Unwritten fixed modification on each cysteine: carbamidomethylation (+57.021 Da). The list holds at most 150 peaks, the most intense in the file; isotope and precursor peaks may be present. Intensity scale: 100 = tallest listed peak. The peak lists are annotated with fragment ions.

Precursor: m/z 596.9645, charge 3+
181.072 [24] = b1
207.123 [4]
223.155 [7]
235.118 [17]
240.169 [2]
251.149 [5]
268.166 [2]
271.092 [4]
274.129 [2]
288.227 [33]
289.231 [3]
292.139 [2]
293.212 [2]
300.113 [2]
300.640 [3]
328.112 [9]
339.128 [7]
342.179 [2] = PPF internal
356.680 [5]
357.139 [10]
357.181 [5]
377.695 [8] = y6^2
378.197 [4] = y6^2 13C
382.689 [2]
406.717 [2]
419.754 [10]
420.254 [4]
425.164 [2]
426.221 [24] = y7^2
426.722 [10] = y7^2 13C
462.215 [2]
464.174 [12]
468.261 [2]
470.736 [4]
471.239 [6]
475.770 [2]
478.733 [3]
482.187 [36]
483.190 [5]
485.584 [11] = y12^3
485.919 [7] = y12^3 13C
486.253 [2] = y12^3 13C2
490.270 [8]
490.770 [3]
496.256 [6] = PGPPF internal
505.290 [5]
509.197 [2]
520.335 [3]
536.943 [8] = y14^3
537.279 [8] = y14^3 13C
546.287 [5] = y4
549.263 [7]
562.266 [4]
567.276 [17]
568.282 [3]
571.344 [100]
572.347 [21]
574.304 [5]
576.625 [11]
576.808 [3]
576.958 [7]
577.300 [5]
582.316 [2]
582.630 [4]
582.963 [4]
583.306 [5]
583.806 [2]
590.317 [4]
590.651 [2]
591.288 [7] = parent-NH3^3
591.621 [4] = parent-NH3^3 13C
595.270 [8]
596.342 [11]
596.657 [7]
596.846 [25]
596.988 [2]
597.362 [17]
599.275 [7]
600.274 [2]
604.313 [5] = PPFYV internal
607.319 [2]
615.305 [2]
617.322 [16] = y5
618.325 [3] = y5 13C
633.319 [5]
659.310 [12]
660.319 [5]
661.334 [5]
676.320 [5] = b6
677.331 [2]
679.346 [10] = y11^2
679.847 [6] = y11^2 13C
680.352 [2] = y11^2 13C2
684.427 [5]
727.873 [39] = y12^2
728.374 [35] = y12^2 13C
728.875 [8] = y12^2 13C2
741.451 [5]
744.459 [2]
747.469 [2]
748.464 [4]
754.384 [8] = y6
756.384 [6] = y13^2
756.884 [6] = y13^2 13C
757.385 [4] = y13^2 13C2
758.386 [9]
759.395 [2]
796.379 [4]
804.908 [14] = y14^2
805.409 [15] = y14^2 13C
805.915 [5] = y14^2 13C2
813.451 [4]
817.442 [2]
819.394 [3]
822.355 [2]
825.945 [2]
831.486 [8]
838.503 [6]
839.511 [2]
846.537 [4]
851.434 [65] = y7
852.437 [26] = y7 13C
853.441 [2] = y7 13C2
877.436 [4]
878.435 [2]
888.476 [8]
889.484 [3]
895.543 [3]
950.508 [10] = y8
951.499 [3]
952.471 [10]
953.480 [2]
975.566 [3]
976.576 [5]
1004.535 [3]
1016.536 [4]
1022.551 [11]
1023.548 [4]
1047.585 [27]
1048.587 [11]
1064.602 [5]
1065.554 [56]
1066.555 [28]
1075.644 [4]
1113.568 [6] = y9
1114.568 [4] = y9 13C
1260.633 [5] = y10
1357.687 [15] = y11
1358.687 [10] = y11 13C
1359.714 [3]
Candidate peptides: {"[+43.0058]-HPGPPFYVPHAEIER": "very high"}
Modifications: carbamylation on the N-terminus | Chemical formula: C83H117N23O22 | Precursor error: -1.5 ppm | Backbone bonds with an ion: 11 of 14 | Species: Homo sapiens | Precursor neutral mass: 1787.872 Da | Residues the ladder does not order: E12-R15

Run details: Taxon: Homo sapiens. Recorded for this sample: strain: BT-474; material: cultured breast cancer cells; extract: full proteome, hydrophilic strong anion exchange fractionation; fraction: 13. Digested with trypsin. The fragmentation method was HCD.